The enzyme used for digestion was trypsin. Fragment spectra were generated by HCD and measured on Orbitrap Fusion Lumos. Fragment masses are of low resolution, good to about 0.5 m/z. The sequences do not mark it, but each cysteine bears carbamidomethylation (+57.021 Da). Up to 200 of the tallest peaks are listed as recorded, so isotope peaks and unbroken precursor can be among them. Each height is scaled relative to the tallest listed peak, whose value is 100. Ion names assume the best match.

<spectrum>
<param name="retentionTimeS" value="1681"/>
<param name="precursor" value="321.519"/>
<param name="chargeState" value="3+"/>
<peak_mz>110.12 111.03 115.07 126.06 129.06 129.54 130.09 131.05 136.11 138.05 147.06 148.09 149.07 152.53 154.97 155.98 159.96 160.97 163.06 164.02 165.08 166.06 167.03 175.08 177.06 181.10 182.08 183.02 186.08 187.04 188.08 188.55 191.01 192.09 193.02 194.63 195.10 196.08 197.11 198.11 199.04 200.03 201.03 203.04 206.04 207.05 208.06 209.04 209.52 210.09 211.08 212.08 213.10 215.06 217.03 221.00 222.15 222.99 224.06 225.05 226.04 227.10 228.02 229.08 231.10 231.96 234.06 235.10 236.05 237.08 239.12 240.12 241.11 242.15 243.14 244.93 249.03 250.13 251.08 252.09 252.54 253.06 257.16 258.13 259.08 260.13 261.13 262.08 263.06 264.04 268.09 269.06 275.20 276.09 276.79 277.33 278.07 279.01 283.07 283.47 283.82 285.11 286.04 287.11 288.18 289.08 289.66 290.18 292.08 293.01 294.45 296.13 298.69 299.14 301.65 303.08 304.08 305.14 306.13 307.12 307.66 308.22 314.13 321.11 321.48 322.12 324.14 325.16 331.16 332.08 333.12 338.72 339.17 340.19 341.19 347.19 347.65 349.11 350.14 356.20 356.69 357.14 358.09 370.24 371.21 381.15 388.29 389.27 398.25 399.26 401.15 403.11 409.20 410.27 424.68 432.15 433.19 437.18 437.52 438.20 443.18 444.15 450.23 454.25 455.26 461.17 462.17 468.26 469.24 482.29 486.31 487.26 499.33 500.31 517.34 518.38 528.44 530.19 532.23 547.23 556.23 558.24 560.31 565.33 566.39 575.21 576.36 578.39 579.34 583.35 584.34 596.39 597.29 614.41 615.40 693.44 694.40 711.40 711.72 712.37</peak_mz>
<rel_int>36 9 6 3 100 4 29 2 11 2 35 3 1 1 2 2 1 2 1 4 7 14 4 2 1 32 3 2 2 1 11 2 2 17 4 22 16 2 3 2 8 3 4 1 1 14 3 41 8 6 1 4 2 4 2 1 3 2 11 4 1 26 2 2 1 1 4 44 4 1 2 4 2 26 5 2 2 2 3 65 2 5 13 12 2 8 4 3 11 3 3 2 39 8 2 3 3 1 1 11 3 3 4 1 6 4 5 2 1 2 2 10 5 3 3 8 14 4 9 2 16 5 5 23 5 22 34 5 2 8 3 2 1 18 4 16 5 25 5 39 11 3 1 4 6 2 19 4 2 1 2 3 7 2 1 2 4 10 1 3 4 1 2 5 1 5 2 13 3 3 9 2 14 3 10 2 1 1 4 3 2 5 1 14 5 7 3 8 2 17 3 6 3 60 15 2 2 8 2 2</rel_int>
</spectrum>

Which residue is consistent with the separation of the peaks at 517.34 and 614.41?
A difference of 97.07 is observed; it matches proline (P), residue mass 97.05.

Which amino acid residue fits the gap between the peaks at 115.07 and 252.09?
A residue mass of 137.06, that of histidine (H), matches the observed gap of 137.02.

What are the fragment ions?
147.06 → y1 +K
275.20 → y2 +K
388.29 → y3 +L
194.63 → y3++
517.34 → y4 +E
614.41 → y5 +P
307.66 → y5++
711.40 → y6 +P
356.20 → y6++
115.07 → b1 +(carb)-A
252.09 → b2 +H
349.11 → b3 +P
575.21 → b5 +PE
129.06 → y1-H2O
257.16 → y2-H2O
224.06 → a2 or b4++
110.12 → imm(H)
350.14 → b3 iso1
389.27 → y3 iso1
518.38 → y4 iso1
576.36 → b5 iso1
615.40 → y5 iso1

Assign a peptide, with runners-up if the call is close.
(carb)-AHPPELKK
Estimated confidence: fairly confident, 85%

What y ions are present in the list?
y1, y2, y3, y4, y5 and y6.

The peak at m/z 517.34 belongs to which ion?
The peak at m/z 517.34 comes from y4, that is, the last 4 residues (ELKK), charge 1+.

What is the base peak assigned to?
At m/z 129.06 the ion is y1-H2O, which denotes the last residue (K), charge 1+ after loss of water.

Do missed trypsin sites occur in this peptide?
1 in total, after K7.